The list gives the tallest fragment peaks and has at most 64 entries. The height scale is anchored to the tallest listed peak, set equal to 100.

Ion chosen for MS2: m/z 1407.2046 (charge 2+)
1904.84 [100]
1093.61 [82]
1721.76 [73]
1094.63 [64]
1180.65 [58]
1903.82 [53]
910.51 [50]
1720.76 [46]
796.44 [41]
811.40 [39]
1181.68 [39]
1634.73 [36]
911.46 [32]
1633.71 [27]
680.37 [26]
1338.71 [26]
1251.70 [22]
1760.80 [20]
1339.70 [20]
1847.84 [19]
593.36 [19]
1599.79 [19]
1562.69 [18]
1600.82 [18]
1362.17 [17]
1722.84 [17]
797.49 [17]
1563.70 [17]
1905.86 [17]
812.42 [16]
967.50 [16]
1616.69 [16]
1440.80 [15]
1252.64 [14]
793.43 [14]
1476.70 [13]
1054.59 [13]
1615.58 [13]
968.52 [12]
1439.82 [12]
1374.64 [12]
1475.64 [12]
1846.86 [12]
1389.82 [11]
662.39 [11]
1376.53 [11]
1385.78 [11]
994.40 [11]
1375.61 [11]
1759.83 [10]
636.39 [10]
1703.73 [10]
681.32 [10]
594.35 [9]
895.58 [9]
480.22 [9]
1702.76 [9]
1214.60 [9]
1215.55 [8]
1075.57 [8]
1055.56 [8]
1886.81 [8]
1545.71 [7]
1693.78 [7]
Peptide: (tmt)-SYLSMVGSC(cam)C(cam)TSASPTVC(cam)FLK(tmt) (prob. 0.99)
PTMs: a TMT 6/10/11-plex tag on the N-terminus, carbamidomethylation on C9, carbamidomethylation on C10, carbamidomethylation on C18 and a TMT 6/10/11-plex tag on K21; Chemical formula: C115[13C]8H199N27[15N]2O37S4; Calculated monoisotopic mass: 2812.3674 Da; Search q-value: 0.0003; Taxon: Homo sapiens; Neutral mass: 2812.395 Da
What each peak is: y3 = 636.39, y4 = 796.44, y5 = 895.58, y7 = 1093.61, y8 = 1180.65, y9 = 1251.70, y10 = 1338.71, y11 = 1439.82, y12 = 1599.79, y13 = 1759.83, y14 = 1846.86, y15 = 1903.82, b2 = 480.22, b3 = 593.36, b4 = 680.37, b5 = 811.40, b6 = 910.51, b7 = 967.50, b8 = 1054.59, b9 = 1214.60, b10 = 1374.64, b11 = 1475.64, b12 = 1562.69, b13 = 1633.71, b14 = 1720.76, y7-H2O = 1075.57, y15-NH3 = 1886.81, b4-H2O = 662.39, b5-H2O = 793.43, b12-NH3 = 1545.71, b14-H2O = 1702.76, b3 isotope = 594.35, b4 isotope = 681.32, y4 isotope = 797.49, b5 isotope = 812.42, b6 isotope = 911.46, b7 isotope = 968.52, b8 isotope = 1055.56, y7 isotope = 1094.63, y8 isotope = 1181.68, b9 isotope = 1215.55, y9 isotope = 1252.64, y10 isotope = 1339.70, b10 isotope = 1375.61, b11 isotope = 1476.70, b12 isotope = 1563.70, y12 isotope = 1600.82, b14-H2O isotope = 1703.73

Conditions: The sample originates from Homo sapiens. Recorded for this sample: material: formalin-fixed paraffin-embedded tumour tissue; clinical group: soft tissue sarcoma; mixed: 10 sarcoma patient samples plus pooled reference; fraction: high-pH fraction 04. Protein digestion was performed with trypsin. For these measurements the instrument was Orbitrap Fusion Lumos and fragmentation was done by CID. The fragment scans are low resolution (about ±0.5 m/z).